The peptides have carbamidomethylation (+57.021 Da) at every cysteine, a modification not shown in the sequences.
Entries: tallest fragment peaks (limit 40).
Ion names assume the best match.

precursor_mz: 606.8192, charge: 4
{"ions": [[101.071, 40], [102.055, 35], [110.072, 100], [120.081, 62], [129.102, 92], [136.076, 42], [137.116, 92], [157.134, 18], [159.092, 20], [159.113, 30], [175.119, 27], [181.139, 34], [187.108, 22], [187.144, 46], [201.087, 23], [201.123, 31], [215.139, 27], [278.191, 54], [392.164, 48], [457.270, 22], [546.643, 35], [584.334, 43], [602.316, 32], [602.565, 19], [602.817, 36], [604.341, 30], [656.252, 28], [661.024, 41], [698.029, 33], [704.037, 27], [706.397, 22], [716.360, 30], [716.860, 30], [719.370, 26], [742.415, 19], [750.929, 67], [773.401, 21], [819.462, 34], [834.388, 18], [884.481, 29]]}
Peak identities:
y1 +R	175.119
y5	604.341
y6 +D	719.370
y7 +D	834.388
y13²⁺	750.929
y14²⁺ +H	819.462
y14³⁺	546.643
y15³⁺ +I	584.334
y17³⁺ +N(deam)D	661.024
y18³⁺ +E	704.037
y13-NH3²⁺	742.415
b6-H2O	656.252
a1	101.071
parent-H2O⁴⁺	602.316
parent-NH3⁴⁺	602.565
imm(E)	102.055
imm(H)	110.072
parent-NH3⁴⁺ 13C	602.817
ID: QSVEN(deam)DIHGLRKVIDDTNITR
Probability: 0.60
Alternative assignments: Q(deam)SVENDIHGLRKVIDDTNITR (confidence 0.25)
The fragments leave the site open.
Source protein: Keratin, type I cytoskeletal 18 (KRT18, P05783)
Position in protein: 176-196
Protein's organism: Homo sapiens
Observed mass: 2423.248 Da

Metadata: Derived from Homo sapiens. Conditions of this sample: strain: MCF-7; material: cell lysate; method: SILAC, Q Exactive; silac pair: MCF-7 vs MCF-7 control. The proteins had been digested by trypsin. Ion dissociation was performed by HCD.